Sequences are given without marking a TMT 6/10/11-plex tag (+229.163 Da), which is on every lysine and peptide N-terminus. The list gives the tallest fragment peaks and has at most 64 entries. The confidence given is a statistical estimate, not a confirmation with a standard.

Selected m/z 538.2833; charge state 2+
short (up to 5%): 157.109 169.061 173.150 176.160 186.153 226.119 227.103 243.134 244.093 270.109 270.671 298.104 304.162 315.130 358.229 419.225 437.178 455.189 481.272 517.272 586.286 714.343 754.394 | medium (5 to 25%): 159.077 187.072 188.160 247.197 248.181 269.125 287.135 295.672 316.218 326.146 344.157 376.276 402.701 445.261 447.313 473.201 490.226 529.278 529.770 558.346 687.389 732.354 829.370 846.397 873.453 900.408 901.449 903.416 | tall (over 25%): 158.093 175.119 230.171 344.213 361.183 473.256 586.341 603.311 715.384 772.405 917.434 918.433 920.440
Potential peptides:
  NELEGER 0.99
Molecular formula: C41[13C]4H75N12[15N]O17
Theoretical neutral mass: 1074.5508 Da
Explained intensity: 66%
Cleavages seen: 6 of 6
Protein: Medium-chain acyl-CoA ligase ACSF2, mitochondrial (Acsf2, Q9VMR6)
Residues whose order the peaks leave open: none
Peak labels:
- y1, 175.119
- b2, 473.256
- y3, 361.183
- b4, 715.384
- b3, 586.341
- tag ion, 230.171
- b5, 772.405
- y5, 603.311
- y1-NH3, 158.093
- b1, 344.213
- a2, 445.261
- a6, 873.453
- b6, 901.449
- a4, 687.389
- y3-NH3, 344.157
- y6, 732.354
- EG internal, 187.072
- precursor-NH3^2, 529.770
- a3, 558.346
- y4, 490.226
- precursor-H2O^2, 529.278
- a1, 316.218
- y4-NH3, 473.201
- y2-NH3, 287.135
- EG-CO internal, 159.077
- y6-H2O, 714.343
- y5-NH3, 586.286
- y2, 304.162
- b5-H2O, 754.394
- EL internal, 243.134
- y1-H2O, 157.109
- EG-H2O internal, 169.061

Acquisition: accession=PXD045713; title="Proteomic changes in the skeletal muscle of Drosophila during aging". The sample was prepared from Drosophila melanogaster. The sample: run type: fraction series; strain: w1118; material: thorax (skeletal muscle), male; mixed conditions: age 1 week and 8 weeks; fraction: 15. The protease used was trypsin. The peptide ions were fragmented by HCD; the mass spectrometer was Orbitrap Fusion.